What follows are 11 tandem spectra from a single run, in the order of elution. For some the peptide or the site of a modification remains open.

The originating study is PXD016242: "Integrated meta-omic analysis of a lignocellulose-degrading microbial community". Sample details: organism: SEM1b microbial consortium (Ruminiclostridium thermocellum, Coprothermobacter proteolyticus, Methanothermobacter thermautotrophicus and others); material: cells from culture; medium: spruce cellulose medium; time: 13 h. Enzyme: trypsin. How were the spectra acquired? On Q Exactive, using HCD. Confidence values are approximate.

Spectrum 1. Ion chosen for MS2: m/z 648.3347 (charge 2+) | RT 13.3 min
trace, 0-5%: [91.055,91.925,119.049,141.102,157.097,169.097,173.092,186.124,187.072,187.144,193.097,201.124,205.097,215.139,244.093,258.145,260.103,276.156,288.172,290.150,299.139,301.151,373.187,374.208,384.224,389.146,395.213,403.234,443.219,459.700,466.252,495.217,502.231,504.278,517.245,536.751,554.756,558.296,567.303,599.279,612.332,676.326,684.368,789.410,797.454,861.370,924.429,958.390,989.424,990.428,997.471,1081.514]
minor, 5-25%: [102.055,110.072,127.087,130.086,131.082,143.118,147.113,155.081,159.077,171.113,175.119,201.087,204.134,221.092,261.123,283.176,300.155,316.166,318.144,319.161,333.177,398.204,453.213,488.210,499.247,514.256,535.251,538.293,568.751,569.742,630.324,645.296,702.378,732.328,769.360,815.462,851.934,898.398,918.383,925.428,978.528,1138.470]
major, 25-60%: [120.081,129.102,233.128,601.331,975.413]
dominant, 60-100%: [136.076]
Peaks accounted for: 147.113: y1 +K, 204.134: y2 +G, 319.161: y3 +D, 504.278: y4 +K(+57.02), 601.331: y5 +P, 702.378: y6 +T, 815.462: y7 +L, 978.528: y8 +Y, 538.293: y9^2+ +P, 221.092: b2 +YG, 318.144: b3 +P, 129.102: y1-H2O, 130.086: y1-NH3, 186.124: y2-H2O, 301.151: y3-H2O, 684.368: y6-H2O, 797.454: y7-H2O, 558.296: y10-NH3^2+, 193.097: a2, 290.150: a3, 374.208: int(PYL), 384.224: int(TPK(+57.02)), 398.204: int(PK(+57.02)D), 136.076: imm. Y
ID: YGPYLTPK(+57.02)DGK
Assignment confidence: 75%

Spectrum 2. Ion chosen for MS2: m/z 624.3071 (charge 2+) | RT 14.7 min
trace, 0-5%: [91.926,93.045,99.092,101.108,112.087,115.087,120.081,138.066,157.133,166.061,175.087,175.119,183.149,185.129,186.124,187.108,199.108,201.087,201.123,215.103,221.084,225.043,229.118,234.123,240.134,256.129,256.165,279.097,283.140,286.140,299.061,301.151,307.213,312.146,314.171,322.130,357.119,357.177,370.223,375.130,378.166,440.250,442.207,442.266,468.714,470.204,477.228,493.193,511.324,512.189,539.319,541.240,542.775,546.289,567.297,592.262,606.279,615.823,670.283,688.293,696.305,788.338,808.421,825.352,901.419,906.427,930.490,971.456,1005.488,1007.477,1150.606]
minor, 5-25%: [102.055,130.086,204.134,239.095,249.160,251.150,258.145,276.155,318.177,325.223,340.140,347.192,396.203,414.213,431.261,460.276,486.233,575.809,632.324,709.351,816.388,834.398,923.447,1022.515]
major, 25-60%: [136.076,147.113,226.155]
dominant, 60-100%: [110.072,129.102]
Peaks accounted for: 147.113: y1 +K, 276.155: y2 +E, 347.192: y3 +A, 460.276: y4 +L, 632.324: y6 +GD, 834.398: y7 +W(+15.99), 971.456: y8 +H, 486.233: y8^2+, 542.775: y9^2+ +L, 414.213: b3 +YLH, 788.338: b6 +W(+15.99)GD, 901.419: b7 +L, 129.102: y1-H2O, 130.086: y1-NH3, 258.145: y2-H2O, 442.266: y4-H2O, 816.388: y7-H2O, 477.228: y8-H2O^2+, 396.203: b3-H2O, 442.207: b7-H2O^2+, 249.160: a2, 157.133: int(LA-CO), 185.129: int(LA), 201.087: int(AE), 201.123: int(DL-CO), 229.118: int(DL), 251.150: int(LH), 286.140: int(GDL), 312.146: int(HW(+15.99)-CO), 314.171: int(LAE), 340.140: int(HW(+15.99)), 357.177: int(GDLA), 375.130: int(W(+15.99)GD), 512.189: int(HW(+15.99)GD), 101.108: imm. K, 102.055: imm. E, 110.072: imm. H, 136.076: imm. Y
ID: YLHW(+15.99)GDLAEK
Assignment confidence: 90%

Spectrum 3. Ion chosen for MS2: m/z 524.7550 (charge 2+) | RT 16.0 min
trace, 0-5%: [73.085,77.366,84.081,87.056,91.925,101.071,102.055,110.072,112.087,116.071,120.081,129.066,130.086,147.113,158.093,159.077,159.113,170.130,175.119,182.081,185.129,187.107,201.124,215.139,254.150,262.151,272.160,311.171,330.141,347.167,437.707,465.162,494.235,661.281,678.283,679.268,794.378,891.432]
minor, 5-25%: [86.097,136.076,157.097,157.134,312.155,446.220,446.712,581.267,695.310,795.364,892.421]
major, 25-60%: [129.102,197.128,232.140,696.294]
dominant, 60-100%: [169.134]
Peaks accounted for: 175.119: y1 +R, 232.140: y2 +G, 347.167: y3 +D, 494.235: y4 +F, 581.267: y5 +S, 696.294: y6 +N(+0.98), 795.364: y7 +V, 892.421: y8 +P, 446.712: y8^2+, 157.097: b2 +GV, 254.150: b3 +P, 158.093: y1-NH3, 330.141: y3-NH3, 678.283: y6-H2O, 679.268: y6-NH3, 437.707: y8-H2O^2+, 129.102: a2, 169.134: int(VP-CO), 197.128: int(VP), 312.155: int(PVN(+0.98)), 465.162: int(N(+0.98)SFD), 661.281: int(PVN(+0.98)SFD), 112.087: imm. R-NH3, 120.081: imm. F
ID: GVPVN(+0.98)SFDGR
Assignment confidence: 99%

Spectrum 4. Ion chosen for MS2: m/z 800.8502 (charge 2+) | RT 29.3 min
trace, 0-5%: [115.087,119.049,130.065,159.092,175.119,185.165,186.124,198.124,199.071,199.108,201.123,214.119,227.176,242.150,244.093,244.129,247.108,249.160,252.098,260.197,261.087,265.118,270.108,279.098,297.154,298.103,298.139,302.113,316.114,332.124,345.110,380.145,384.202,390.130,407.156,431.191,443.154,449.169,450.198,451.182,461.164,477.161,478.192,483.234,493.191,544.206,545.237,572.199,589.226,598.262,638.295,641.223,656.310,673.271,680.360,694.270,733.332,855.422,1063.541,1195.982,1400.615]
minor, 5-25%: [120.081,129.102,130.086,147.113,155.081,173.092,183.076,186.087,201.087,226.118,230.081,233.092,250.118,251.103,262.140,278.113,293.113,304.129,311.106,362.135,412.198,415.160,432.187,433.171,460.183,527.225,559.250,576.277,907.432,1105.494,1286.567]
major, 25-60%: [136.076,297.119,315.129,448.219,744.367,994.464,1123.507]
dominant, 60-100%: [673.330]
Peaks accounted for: nothing assigned
ID: no confident match

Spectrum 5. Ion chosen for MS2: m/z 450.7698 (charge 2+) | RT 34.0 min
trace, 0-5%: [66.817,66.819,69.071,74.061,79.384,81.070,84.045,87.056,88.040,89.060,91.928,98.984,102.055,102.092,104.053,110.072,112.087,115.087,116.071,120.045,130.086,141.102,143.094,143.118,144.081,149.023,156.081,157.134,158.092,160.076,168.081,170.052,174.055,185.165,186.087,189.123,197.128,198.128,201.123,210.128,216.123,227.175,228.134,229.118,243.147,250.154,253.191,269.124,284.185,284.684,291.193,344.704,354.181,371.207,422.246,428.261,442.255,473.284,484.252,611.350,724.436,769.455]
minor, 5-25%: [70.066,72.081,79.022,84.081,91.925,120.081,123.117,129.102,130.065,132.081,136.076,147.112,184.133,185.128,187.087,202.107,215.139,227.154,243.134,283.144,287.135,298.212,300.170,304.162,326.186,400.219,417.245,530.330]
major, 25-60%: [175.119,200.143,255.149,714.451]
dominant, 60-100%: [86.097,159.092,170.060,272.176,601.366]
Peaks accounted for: 175.119: y1 +R, 304.162: y2 +E, 417.245: y3 +L, 530.330: y4 +L, 601.366: y5 +A, 714.451: y6 +L, 300.170: b2 +WL, 371.207: b3 +A, 158.092: y1-NH3, 287.135: y2-NH3, 400.219: y3-NH3, 272.176: a2, 442.255: prec-NH3^2+, 157.134: int(LA-CO), 185.128: int(LA), 215.139: int(LE-CO), 227.175: int(LL), 243.134: int(LE), 298.212: int(LAL), 84.045: imm. E-H2O, 86.097: imm. L/I, 102.055: imm. E, 112.087: imm. R-NH3, 159.092: imm. W
ID: WLALLER
Assignment confidence: 99%

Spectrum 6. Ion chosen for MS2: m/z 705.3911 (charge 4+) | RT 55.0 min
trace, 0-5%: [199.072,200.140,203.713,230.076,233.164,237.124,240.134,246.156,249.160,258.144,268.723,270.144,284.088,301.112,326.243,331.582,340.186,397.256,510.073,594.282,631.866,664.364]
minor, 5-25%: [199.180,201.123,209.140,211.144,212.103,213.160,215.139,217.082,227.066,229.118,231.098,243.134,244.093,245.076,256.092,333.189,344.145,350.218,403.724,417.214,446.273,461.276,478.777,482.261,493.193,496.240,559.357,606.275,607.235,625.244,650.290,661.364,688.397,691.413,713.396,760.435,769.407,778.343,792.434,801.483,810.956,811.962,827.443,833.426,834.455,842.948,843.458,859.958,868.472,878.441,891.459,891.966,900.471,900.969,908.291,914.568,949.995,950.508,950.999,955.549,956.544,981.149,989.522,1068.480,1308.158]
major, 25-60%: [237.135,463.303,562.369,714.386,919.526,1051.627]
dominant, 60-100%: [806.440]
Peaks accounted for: 246.156: y2 +AR, 333.189: y3 +S, 446.273: y4 +L, 559.357: y5 +L, 688.397: y6 +E, 801.483: y7 +L, 914.568: y8 +L, 1051.627: y9 +H, 714.386: y12^2+ +TM(+15.99)Q, 792.434: y14^2+ +GV, 900.471: y16^2+ +DT, 237.135: b2 +HV, 350.218: b3 +I, 463.303: b4 +I, 562.369: b5 +V, 691.413: b6 +E, 806.440: b7 +D, 403.724: b7^2+, 919.526: b8 +I, 760.435: y14-CH4SO^2+, 868.472: y16-CH4SO^2+, 891.459: y16-H2O^2+, 209.140: a2, 199.072: int(DT-H2O), 201.123: int(VT), 213.160: int(VI), 215.139: int(LE-CO), 217.082: int(DT), 227.066: int(ED-H2O), 229.118: int(VE), 240.134: int(TGV-H2O), 243.134: int(LE), 245.076: int(ED), 258.144: int(TGV), 326.243: int(VII), 344.145: int(VED), 891.966: y16-H2O^2+ 13C, 900.969: y16^2+ 13C
ID: HVIIVEDIVDTGVTM(+15.99)QHLLELLSAR isolated at M+1
Assignment confidence: 99%

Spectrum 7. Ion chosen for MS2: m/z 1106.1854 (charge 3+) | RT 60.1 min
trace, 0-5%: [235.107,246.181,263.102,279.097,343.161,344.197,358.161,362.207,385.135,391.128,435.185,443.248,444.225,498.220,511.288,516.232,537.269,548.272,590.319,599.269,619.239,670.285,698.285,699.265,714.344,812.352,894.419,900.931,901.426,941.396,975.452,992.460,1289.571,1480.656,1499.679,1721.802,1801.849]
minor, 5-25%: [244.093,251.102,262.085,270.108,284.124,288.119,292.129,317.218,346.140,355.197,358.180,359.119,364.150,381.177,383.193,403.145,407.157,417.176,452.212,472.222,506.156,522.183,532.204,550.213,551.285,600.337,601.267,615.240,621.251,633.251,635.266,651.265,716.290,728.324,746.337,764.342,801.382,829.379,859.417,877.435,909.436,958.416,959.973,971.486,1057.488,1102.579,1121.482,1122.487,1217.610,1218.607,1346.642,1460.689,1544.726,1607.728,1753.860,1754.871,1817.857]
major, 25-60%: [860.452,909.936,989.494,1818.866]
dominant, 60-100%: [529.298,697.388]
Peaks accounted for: 246.181: y2 +VK, 317.218: y3 +A, 529.298: y5 +PD, 600.337: y6 +A, 697.388: y7 +P, 860.452: y8 +Y, 989.494: y9 +E, 1102.579: y10 +I, 1217.610: y11 +D, 1346.642: y12 +E, 1460.689: y13 +N, 1607.728: y14 +M(+15.99), 1817.857: y16 +PL, 909.436: y16^2+, 288.119: b3 +DTA, 403.145: b4 +D, 550.213: b5 +F, 651.265: b6 +T, 764.342: b7 +L, 877.435: b8 +L, 992.460: b9 +D, 511.288: y5-H2O, 971.486: y9-H2O, 1753.860: y16-CH4SO, 900.931: y16-NH3^2+, 270.108: b3-H2O, 385.135: b4-H2O, 532.204: b5-H2O, 633.251: b6-H2O, 746.337: b7-H2O, 859.417: b8-H2O, 1480.656: b13-NH3, 235.107: int(DF-CO), 244.093: int(QD), 251.102: int(DY-CO), 262.085: int(M(+15.99)N), 263.102: int(DF), 279.097: int(DY), 284.124: int(APD), 292.129: int(YQ), 343.161: int(QDV), 344.197: int(FTL-H2O), 346.140: int(DFT-H2O), 358.161: int(EDI), 358.180: int(PLM(+15.99)), 359.119: int(NED), 362.207: int(FTL), 364.150: int(DFT), 381.177: int(PAPD), 383.193: int(PDAV), 391.128: int(M(+15.99)NE), 407.157: int(DYQ), 435.185: int(TADF), 443.248: int(TLLD), 452.212: int(PAPDA), 472.222: int(PLM(+15.99)N), 506.156: int(M(+15.99)NED), 522.183: int(DYQD), 551.285: int(PAPDAV), 601.267: int(PLM(+15.99)NE), 716.290: int(PLM(+15.99)NED), 901.426: y16-NH3^2+ 13C, 909.936: y16^2+ 13C, 1218.607: y11 13C, 1754.871: y16-CH4SO 13C, 1818.866: y16 13C
ID: DTADFTLLDYQDVPLM(+15.99)NEDIEYPAPDAVK isolated at M+2
Assignment confidence: 95%

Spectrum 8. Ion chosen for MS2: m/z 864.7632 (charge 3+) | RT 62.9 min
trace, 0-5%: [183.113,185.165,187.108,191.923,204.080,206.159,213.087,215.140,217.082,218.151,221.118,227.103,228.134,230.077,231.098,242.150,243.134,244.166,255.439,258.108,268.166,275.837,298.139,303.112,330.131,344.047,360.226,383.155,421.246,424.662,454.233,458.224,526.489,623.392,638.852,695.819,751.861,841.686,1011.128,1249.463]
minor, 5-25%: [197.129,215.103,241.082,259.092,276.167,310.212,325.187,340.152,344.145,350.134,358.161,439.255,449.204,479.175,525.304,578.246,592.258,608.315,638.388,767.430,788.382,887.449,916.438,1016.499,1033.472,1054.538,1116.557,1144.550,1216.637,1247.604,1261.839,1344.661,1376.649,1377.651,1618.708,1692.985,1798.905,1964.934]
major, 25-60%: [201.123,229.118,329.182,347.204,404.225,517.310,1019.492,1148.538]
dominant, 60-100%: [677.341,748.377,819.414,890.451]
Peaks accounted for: 276.167: y2 +TR, 347.204: y3 +A, 404.225: y4 +G, 517.310: y5 +L, 677.341: y6 +C(+57.02), 748.377: y7 +A, 819.414: y8 +A, 890.451: y9 +A, 1019.492: y10 +E, 1148.538: y11 +E, 1247.604: y12 +V, 1376.649: y13 +E, 201.123: b2 +TV, 329.182: b3 +Q, 525.304: b5 +PV, 638.388: b6 +L, 767.430: b7 +E, 1116.557: b10 +SFD, 1344.661: b12 +VE, 183.113: b2-H2O, 187.108: int(DV-CO), 197.129: int(PV), 215.103: int(DV), 215.140: int(LE-CO), 217.082: int(ES), 228.134: int(VQ), 229.118: int(VE), 231.098: int(EE-CO), 241.082: int(EE-H2O), 242.150: int(LGA), 243.134: int(LE), 259.092: int(EE), 303.112: int(AAC(+57.02)), 310.212: int(PVL), 325.187: int(VQP), 330.131: int(EEA), 340.152: int(EVE-H2O), 344.145: int(DVE), 350.134: int(SFD), 358.161: int(EVE), 439.255: int(PVLE), 449.204: int(SFDV), 479.175: int(ESFD), 1377.651: y13 13C
ID: TVQPVLESFDVEVEEAAAC(+57.02)LGATR isolated at M+1
Assignment confidence: 99%

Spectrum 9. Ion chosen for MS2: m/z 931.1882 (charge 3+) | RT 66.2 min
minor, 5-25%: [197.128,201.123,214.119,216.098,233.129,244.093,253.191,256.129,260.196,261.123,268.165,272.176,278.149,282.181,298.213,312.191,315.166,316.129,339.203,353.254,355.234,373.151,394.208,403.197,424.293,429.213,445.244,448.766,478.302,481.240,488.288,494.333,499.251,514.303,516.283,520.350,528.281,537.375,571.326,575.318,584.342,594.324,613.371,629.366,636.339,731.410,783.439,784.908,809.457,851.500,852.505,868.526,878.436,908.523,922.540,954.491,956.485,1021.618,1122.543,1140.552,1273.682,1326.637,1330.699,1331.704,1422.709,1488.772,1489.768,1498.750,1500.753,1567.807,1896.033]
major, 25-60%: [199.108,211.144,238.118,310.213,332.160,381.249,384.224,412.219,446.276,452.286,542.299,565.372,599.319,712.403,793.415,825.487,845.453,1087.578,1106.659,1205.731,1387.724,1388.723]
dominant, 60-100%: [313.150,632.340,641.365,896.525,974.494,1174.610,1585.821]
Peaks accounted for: 260.196: y2 +IK, 446.276: y3 +W, 575.318: y4 +E, 632.340: y5 +G, 731.410: y6 +V, 845.453: y7 +N, 974.494: y8 +E, 1087.578: y9 +L, 1174.610: y10 +S, 1273.682: y11 +V, 1330.699: y12 +G, 1387.724: y13 +G, 1488.772: y14 +T, 1585.821: y15 +P, 793.415: y15^2+, 298.213: b3 +AIL, 355.234: b4 +G, 452.286: b5 +P, 565.372: b6 +L, 825.487: b8 +PY, 896.525: b9 +A, 1106.659: b11 +PI, 1205.731: b12 +V, 956.485: y8-H2O, 1567.807: y15-H2O, 784.908: y15-NH3^2+, 424.293: a5, 537.375: a6, 868.526: a9, 197.128: int(VP), 199.108: int(PT), 201.123: int(SL), 211.144: int(PL), 214.119: int(NV), 216.098: int(TGG), 233.129: int(PY-CO), 238.118: int(PTG-H2O), 244.093: int(EN), 256.129: int(PTG), 261.123: int(PY), 268.165: int(LGP), 282.181: int(API), 310.213: int(PIV), 313.150: int(PTGG), 315.166: int(TGGV), 316.129: int(EW), 332.160: int(PYA), 373.151: int(GEW), 381.249: int(ILGP), 412.219: int(PTGGV), 429.213: int(EWI), 445.244: int(LPYA), 499.251: int(PTGGVS), 542.299: int(PLPYA), 641.365: int(PYAPIV), 1331.704: y12 13C, 1388.723: y13 13C, 1489.768: y14 13C
ID: AILGPLPYAPIVPTGGVSLENVGEWIK isolated at M+1
Assignment confidence: 99%

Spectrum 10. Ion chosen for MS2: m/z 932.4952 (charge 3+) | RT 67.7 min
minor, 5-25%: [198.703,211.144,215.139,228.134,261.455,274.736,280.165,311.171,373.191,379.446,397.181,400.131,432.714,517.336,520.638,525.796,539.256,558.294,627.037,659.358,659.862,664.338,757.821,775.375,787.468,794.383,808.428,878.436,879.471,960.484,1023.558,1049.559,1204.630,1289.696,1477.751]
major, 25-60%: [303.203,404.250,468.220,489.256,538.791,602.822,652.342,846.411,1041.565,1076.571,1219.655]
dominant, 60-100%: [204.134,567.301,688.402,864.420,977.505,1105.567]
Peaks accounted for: 204.134: y2 +GK, 303.203: y3 +V, 404.250: y4 +T, 517.336: y5 +L, 688.402: y7 +GN, 787.468: y8 +V, 1105.567: y11 +GNM(+15.99), 1289.696: y13 +AL, 1477.751: y15 +GM, 864.420: b11, 977.505: b12 +L, 1076.571: b13 +V, 1204.630: b15 +GA, 1041.565: y11-CH4SO, 775.375: b10-H2O, 846.411: b11-H2O, 215.139: int(LT), 228.134: int(NL), 311.171: int(VPGG), 373.191: int(AIGM), 397.181: int(PGGGGA)
ID: EPVPGGGGAAALVGAIGMALGNM(+15.99)VGNLTVGK isolated at M+1
Assignment confidence: 85%
Alternatives: PEVPGGGGAAALVGAIGMALGNM(+15.99)VGNLTVGK isolated at M+1 5%
The order of two neighbouring residues is in doubt.

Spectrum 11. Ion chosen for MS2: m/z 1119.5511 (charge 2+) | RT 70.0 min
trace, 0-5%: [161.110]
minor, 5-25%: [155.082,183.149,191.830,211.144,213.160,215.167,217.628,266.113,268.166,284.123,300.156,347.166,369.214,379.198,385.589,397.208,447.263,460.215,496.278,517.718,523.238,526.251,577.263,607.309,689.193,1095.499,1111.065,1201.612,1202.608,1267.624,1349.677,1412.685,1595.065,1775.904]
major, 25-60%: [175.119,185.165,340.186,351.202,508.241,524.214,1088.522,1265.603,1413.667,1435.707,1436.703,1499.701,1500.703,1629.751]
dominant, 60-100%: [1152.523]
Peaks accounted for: 175.119: y1 +R, 524.214: y4 +SM(+15.99)D, 1095.499: y9, 1152.523: y10 +G, 1265.603: y11 +I, 1412.685: y12 +F, 1499.701: y13 +S, 213.160: b2 +VI, 496.278: b5 +EGP, 460.215: y4-CH4SO, 1088.522: y10-CH4SO, 1201.612: y11-CH4SO, 1435.707: y13-CH4SO, 185.165: a2, 266.113: int(EGP-H2O), 268.166: int(GPL), 284.123: int(EGP), 300.156: int(IEG), 340.186: int(PLE), 397.208: int(IEGP), 1202.608: y11-CH4SO 13C, 1436.703: y13-CH4SO 13C, 1500.703: y13 13C
ID: VIEGPLESFIGTVEEISM(+15.99)DR isolated at M+1
Assignment confidence: 90%